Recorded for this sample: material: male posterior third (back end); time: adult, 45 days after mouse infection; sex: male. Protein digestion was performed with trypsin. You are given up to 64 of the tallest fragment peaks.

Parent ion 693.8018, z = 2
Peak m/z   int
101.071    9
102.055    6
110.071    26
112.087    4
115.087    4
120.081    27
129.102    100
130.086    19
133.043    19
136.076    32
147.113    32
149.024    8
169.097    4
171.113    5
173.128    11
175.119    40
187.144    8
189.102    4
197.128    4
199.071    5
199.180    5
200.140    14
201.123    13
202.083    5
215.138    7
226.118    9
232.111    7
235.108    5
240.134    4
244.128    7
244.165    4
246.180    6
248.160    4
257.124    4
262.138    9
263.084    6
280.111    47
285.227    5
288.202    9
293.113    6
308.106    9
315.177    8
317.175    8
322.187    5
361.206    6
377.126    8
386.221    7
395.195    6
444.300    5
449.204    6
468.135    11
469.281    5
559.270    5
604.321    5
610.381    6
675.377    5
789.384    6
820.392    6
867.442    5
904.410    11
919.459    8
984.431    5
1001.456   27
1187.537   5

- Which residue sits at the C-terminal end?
  It is lysine (K).

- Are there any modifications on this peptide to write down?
  Yes, carbamidomethylation on C1 and carbamidomethylation on C3.

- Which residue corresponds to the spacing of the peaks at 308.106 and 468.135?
  The gap is 160.029, which matches cysteine (C) with carbamidomethylation, residue mass 160.031.

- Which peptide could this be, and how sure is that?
  C(cam)FC(cam)VTDDKVDK (confidence 0.99)

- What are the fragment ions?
  129.102 is y_1-18, 280.111 is a_2, 147.113 is y_1, 120.081 is F immonium, 133.043 is a_1, 130.086 is y_1-17, 468.135 is b_3, 262.138 is y_2, 308.106 is b_2, 919.459 is y_8, 244.128 is y_2-18, 820.392 is y_7, 361.206 is y_3, 604.321 is y_5

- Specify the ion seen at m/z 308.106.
  m/z: 308.106 | Ion: b_2 | Description: the first 2 residues (CF), charge 1+